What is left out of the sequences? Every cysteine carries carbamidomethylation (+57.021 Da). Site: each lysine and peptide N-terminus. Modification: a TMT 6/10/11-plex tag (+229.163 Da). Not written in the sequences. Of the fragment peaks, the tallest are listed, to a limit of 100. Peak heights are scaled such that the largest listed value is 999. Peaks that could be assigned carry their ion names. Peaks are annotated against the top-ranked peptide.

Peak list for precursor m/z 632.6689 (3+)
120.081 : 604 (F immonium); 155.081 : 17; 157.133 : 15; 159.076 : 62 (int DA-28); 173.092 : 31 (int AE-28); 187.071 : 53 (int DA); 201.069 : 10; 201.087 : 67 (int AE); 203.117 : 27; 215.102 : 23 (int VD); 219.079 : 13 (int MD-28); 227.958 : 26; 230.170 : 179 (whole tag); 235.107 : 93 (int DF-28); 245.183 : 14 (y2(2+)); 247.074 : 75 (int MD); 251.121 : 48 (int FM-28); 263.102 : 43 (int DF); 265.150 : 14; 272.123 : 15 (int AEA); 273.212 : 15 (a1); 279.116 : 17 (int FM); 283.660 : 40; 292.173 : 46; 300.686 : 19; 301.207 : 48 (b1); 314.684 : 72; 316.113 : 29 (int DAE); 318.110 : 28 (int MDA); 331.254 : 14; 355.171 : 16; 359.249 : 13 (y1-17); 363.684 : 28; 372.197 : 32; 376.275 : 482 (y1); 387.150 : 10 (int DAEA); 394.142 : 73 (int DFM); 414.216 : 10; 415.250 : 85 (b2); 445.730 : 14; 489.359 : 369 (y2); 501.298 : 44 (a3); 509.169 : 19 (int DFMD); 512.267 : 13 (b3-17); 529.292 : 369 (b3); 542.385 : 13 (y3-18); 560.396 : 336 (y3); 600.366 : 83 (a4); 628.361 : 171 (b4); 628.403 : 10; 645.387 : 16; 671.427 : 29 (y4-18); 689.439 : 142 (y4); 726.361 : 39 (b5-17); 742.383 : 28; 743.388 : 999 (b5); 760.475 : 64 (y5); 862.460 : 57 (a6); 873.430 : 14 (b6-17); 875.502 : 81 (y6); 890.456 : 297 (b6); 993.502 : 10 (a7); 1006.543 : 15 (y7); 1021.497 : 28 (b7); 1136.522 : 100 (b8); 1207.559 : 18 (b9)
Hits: {"ANNVDFMDAEALK": "99%"}
Mods: only the fixed ones | Elemental formula: C77[13C]8H136N18[15N]2O26S | Calculated mass: 1894.9864 Da | Precursor error: -0.8 ppm | Intensity explained: 92% | Backbone bonds with an ion: 12 of 12 | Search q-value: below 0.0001 | Taxon: Drosophila melanogaster | Residues the ladder does not order: none

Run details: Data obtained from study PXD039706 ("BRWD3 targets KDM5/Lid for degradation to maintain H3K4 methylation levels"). Organism(s): Drosophila melanogaster. The peptides come from proteins digested with trypsin. MS/MS on Orbitrap Fusion, fragmentation by HCD.